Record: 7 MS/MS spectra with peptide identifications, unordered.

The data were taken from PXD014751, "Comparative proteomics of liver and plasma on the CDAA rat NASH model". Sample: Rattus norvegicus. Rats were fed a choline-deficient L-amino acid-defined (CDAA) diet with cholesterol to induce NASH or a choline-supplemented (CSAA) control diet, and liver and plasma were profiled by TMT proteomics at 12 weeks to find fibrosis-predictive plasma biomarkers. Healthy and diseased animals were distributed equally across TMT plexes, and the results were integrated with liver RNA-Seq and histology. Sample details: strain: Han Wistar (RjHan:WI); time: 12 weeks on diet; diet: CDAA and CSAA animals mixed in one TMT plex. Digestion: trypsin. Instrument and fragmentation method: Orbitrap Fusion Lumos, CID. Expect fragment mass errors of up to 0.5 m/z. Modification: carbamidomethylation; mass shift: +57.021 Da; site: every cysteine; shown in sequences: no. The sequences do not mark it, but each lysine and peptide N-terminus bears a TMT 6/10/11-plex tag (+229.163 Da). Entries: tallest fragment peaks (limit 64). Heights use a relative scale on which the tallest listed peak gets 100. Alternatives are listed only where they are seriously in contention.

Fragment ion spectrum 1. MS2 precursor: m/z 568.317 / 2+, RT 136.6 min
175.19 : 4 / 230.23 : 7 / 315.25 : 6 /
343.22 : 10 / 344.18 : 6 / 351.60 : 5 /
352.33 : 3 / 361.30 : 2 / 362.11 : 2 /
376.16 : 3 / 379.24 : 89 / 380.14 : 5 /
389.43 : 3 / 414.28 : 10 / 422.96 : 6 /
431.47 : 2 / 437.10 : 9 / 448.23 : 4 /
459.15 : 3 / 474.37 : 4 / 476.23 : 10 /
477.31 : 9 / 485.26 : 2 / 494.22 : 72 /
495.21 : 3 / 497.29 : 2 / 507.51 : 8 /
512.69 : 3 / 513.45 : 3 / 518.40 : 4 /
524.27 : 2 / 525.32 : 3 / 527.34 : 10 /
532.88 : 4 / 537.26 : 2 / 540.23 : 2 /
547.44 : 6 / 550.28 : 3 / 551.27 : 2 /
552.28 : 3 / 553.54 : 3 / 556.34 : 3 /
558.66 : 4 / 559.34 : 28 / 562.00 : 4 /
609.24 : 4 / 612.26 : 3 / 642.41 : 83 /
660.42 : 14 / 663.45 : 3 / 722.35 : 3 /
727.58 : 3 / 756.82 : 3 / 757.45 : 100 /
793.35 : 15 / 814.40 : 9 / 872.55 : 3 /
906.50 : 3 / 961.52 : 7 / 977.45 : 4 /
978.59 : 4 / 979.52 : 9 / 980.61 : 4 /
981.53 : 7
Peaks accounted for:
- 757.45: b5
- 379.24: y3
- 642.41: b4
- 494.22: y4
- 559.34: parent-H2O^2
- 793.35: y7
- 343.22: b1
- 414.28: b2
- 527.34: b3
- 476.23: y4-H2O
- 814.40: b6
- 961.52: b7
- 315.25: a1
- 380.14: y3 13C
- 609.24: y5
- 175.19: y1
- 722.35: y6
- 495.21: y4 13C
Peptide call: IAIDN(+0.98)GFR [99%]
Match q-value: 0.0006
Source protein: 3-alpha-hydroxysteroid dehydrogenase (Akr1c9, P23457)
Protein's organism: Rattus norvegicus

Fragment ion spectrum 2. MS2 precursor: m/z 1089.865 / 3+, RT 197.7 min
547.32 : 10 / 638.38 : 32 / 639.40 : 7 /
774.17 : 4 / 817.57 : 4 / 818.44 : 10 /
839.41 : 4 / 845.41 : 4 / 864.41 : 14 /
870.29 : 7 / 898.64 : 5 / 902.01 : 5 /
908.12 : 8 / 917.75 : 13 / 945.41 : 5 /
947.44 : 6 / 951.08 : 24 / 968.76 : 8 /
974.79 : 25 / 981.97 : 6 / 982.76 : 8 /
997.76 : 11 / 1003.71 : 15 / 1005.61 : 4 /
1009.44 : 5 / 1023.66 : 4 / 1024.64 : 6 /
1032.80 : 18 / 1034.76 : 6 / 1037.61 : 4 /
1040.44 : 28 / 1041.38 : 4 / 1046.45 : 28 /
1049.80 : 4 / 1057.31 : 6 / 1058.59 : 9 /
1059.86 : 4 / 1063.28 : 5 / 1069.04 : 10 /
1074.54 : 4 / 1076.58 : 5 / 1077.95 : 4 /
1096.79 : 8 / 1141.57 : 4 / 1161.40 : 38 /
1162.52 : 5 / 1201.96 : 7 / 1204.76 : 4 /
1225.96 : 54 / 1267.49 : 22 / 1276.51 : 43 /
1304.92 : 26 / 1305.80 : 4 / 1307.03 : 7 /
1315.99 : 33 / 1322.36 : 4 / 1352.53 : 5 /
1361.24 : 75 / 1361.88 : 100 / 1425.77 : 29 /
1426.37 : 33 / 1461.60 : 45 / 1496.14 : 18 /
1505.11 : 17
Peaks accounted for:
- 1361.24: b23^2
- 1225.96: b20^2
- 1461.60: b25^2
- 1276.51: b21^2
- 1161.40: b19^2
- 1315.99: y24^2
- 638.38: b4
- 1425.77: b24^2
- 1046.45: b27^3
- 1304.92: b22^2
- 974.79: b25^3
- 951.08: b24^3
- 1267.49: y23^2 or b21-H2O^2
- 1496.14: b26-H2O^2 or b26-NH3^2
- 1032.80: b17^2
- 1505.11: b26^2
- 917.75: b15^2
- 547.32: y5
- 818.44: y8
- 1058.59: y10-H2O
- 1096.79: b18^2
- 639.40: b4 13C
- 981.97: b16^2
- 947.44: y9
- 1076.58: y10
- 839.41: b14^2
- 1204.76: y11
Peptide call: GHVDPGENDLETALRETQEETGIEASQL [99%]
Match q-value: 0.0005
Source protein: Bis(5'-nucleosyl)-tetraphosphatase [asymmetrical] (Nudt2, Q6PEC0)
Protein's organism: Rattus norvegicus
Peptide ends: one end was not made by the enzyme

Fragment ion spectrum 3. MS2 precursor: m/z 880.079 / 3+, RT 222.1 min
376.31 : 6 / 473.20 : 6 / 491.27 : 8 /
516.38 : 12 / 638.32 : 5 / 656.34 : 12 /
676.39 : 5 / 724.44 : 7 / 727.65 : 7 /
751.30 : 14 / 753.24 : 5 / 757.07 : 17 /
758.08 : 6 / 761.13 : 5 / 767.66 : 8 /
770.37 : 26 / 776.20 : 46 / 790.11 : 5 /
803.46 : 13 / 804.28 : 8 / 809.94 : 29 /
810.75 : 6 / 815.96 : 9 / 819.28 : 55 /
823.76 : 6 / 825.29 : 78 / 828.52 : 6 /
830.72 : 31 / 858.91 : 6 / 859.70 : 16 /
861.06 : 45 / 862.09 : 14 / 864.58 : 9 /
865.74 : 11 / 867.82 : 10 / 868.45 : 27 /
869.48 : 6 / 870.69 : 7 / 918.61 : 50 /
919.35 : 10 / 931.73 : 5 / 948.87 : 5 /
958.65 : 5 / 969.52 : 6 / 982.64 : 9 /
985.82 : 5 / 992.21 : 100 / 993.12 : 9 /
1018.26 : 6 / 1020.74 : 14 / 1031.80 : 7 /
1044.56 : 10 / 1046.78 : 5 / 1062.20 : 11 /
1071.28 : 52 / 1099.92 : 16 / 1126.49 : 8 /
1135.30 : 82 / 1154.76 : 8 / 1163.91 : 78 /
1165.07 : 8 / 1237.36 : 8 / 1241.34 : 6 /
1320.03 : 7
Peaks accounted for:
- 992.21: b13^2
- 1135.30: b17^2
- 1163.91: b18^2
- 1071.28: b15^2
- 918.61: y9 or b12^2
- 861.06: b11^2
- 1099.92: b16^2
- 1020.74: b14^2
- 803.46: y8
- 656.34: y7
- 516.38: b5^2
- 1062.20: b15-H2O^2
- 1154.76: b18-H2O^2
- 1237.36: b19^2
- 804.28: y8 13C
- 1031.80: b5
- 724.44: b9^2
- 638.32: y7-H2O
Peptide call: GCNIKGEDDSWDFGTGAGFF [99%]
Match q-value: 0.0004
Source protein: S-formylglutathione hydrolase (Esd, B0BNE5)
Protein's organism: Rattus norvegicus
Peptide ends: one end was not made by the enzyme

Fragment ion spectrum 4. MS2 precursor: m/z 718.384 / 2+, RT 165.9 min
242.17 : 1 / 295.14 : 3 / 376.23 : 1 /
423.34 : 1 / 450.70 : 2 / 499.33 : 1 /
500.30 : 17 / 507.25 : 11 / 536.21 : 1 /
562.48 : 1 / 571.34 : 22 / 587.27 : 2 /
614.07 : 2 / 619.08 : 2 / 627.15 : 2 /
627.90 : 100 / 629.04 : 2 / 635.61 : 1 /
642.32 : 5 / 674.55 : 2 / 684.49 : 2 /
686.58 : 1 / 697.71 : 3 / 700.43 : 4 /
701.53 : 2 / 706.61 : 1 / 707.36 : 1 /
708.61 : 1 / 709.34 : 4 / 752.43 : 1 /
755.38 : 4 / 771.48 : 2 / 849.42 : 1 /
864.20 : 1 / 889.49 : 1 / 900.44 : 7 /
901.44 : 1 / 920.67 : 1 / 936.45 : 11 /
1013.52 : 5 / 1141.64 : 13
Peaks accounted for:
- 500.30: b3
- 1141.64: b9
- 936.45: y8
- 900.44: b7
- 1013.52: b8
- 709.34: parent-H2O^2
- 295.14: y2
- 901.44: b7 13C
Peptide call: GNVPSSELQIY [99%]
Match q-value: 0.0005
Peptide ends: one end was not made by the enzyme

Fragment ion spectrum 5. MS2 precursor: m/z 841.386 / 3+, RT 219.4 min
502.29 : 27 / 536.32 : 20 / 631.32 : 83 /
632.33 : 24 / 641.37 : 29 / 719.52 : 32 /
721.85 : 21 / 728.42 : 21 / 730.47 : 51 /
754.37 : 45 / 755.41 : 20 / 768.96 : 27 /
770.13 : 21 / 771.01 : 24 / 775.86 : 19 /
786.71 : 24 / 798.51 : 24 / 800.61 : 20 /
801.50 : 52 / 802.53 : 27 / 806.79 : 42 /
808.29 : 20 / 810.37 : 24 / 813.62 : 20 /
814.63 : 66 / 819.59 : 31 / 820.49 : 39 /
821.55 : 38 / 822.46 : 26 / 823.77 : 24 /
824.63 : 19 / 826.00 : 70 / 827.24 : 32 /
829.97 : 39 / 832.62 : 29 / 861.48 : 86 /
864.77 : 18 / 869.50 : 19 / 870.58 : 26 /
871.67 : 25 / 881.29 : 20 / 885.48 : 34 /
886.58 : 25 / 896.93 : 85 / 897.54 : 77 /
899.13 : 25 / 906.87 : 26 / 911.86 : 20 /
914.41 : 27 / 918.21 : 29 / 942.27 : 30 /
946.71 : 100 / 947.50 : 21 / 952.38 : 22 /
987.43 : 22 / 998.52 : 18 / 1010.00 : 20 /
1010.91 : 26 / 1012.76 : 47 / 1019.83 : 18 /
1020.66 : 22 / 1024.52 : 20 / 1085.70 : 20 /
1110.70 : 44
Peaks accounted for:
- 946.71: b15^2
- 861.48: b13^2
- 896.93: b14^2
- 631.32: y5
- 801.50: y7
- 730.47: y6
- 754.37: b5
- 1110.70: b18^2
- 819.59: y14^2
- 641.37: b4
- 502.29: y4
- 802.53: y7 13C
- 1010.91: b16^2
- 632.33: y5 13C
- 987.43: y8
- 755.41: b5 13C
- 775.86: y13^2
Peptide call: SPNIIMSDADM(+15.99)DWAVEQAHF [85%]; else SPNIIM(+15.99)SDADMDWAVEQAHF [5%]
Too few site-determining ions to place the modification firmly.
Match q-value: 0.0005
Source protein: Aldehyde dehydrogenase, mitochondrial (Aldh2, P11884)
Protein's organism: Rattus norvegicus
Peptide ends: one end was not made by the enzyme

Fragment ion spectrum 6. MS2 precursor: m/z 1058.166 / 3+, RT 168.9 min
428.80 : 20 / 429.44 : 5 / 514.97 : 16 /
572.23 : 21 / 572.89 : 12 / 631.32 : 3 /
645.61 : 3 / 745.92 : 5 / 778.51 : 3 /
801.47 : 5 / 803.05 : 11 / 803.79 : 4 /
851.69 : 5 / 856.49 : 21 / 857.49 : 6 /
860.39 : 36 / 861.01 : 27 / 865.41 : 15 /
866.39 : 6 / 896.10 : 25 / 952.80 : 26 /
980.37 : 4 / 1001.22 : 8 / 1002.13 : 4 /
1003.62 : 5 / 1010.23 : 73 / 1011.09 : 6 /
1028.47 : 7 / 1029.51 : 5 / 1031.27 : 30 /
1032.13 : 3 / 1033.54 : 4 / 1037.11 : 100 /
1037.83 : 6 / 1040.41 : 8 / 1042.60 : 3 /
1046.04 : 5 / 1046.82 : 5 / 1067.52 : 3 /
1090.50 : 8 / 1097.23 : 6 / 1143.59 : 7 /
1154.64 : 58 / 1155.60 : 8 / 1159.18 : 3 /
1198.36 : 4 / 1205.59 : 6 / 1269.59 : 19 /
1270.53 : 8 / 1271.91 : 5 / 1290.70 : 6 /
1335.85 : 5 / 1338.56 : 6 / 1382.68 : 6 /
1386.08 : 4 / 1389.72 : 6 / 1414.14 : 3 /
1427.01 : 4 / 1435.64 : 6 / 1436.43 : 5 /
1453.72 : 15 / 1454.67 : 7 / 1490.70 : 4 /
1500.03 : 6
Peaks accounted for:
- 1010.23: b16^2
- 1154.64: y10 or b19^2
- 860.39: b13^2
- 952.80: b15^2
- 896.10: b14^2
- 856.49: b5
- 572.23: b8^2
- 428.80: b5^2
- 1269.59: y11
- 514.97: b7^2
- 1453.72: y13
- 865.41: y7
- 803.05: b12^2
- 1001.22: b16-H2O^2
- 1270.53: y11 13C
- 1028.47: b7
- 1143.59: b8
- 1454.67: y13 13C
- 1097.23: b18^2
- 1382.68: y12
- 857.49: b5 13C
- 866.39: y7 13C
- 1290.70: b9
- 1335.85: b22^2
- 745.92: b11^2
- 1029.51: b7 13C
- 980.37: y8
- 778.51: y6
- 631.32: y5
- 1159.18: y21^2
- 1067.52: y9
Peptide call: RLLEDGDDFSLNDALDSSN(+0.98)SM(+15.99)QTVQR [95%]
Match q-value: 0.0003
Source protein: Keratin, type I cytoskeletal 18 (Krt18, Q5BJY9)
Protein's organism: Rattus norvegicus

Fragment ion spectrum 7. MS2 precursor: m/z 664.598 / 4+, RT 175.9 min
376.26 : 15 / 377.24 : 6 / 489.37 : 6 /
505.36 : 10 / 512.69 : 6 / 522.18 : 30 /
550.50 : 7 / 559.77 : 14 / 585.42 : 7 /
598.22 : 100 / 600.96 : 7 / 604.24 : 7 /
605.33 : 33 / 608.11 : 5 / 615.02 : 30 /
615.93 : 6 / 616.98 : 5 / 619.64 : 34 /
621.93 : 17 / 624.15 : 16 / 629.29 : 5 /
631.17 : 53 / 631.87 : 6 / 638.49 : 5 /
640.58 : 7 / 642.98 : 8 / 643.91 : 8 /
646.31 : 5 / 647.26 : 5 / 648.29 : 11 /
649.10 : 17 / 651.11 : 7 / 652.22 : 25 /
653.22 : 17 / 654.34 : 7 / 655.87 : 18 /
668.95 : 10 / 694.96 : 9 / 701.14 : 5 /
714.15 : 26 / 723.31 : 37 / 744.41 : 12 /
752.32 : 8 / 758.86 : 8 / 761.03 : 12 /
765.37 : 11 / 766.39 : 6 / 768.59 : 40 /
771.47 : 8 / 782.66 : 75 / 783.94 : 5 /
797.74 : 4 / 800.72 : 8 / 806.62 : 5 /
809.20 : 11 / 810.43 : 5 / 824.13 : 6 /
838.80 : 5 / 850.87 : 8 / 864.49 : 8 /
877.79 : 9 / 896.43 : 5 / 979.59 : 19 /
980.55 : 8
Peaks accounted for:
- 598.22: b14^3
- 782.66: b12^2
- 631.17: b15^3
- 723.31: b17^3
- 615.02: y10^2
- 522.18: b12^3
- 714.15: b11^2
- 652.22: y5
- 979.59: y8
- 376.26: y3
- 559.77: b13^3
- 761.03: b18^3
- 765.37: y6
- 648.29: y17^3
- 668.95: b16^3
- 877.79: y15^2
- 980.55: y8 13C
- 771.47: b5
- 864.49: y7
- 585.42: b3
- 766.39: y6 13C
- 489.37: y4
- 896.43: b14^2
Peptide call: ILEEGMAARPEHIDVIYLHGY [99%]
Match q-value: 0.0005
Source protein: Peroxisomal bifunctional enzyme (Ehhadh, P07896)
Protein's organism: Rattus norvegicus
Peptide ends: one end was not made by the enzyme